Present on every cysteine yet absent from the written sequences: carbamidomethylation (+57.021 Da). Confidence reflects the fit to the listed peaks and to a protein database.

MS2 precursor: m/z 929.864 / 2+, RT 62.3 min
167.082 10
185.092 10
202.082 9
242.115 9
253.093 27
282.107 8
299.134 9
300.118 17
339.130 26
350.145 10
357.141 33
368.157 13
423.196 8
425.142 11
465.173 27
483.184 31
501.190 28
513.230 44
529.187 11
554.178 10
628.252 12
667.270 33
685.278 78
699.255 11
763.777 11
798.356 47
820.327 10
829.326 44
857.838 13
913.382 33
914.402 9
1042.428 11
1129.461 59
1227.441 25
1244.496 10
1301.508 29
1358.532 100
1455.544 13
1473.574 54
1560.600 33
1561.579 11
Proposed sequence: SGGPSDGGDSEDLGDHDEL
Reliability: 99%
Chemical formula: C72H107N21O37
Calculated mass: 1857.7137 Da
Explained intensity: 86%
Bond coverage: 14 of 18
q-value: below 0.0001
From protein: Uncharacterized protein (CHLRE_02g080700v5, A8I7T8)
Measured neutral mass: 1857.713 Da
Residues whose order the peaks leave open: S1-G2, H16-L19
Labelled peaks:
- 1358.532: y13
- 685.278: y6
- 1129.461: y10
- 1473.574: y14
- 798.356: y7
- 513.230: y4
- 829.326: y16 2+
- 357.141: int(GPSD)
- 1560.600: y15
- 667.270: y6-H2O
- 913.382: y8
- 483.184: b6-H2O
- 1301.508: y12
- 501.190: b6
- 253.093: int(DH)
- 300.118: int(PSD)
- 857.838: y17 2+
- 1455.544: y14-H2O
- 368.157: b5-H2O
- 628.252: y5
- 425.142: int(GDHD)
- 529.187: int(PSDGGD)
- 1042.428: y9
- 820.327: y16-H2O 2+
- 185.092: int(PS)
- 167.082: int(PS-H2O)
- 1244.496: y11
- 299.134: b4
- 242.115: int(GPS)
- 202.082: b3
- 423.196: int(LGDH)
- 282.107: int(PSD-H2O)

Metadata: Species: Chlamydomonas reinhardtii. The digestion used trypsin. Instrument | Orbitrap Fusion.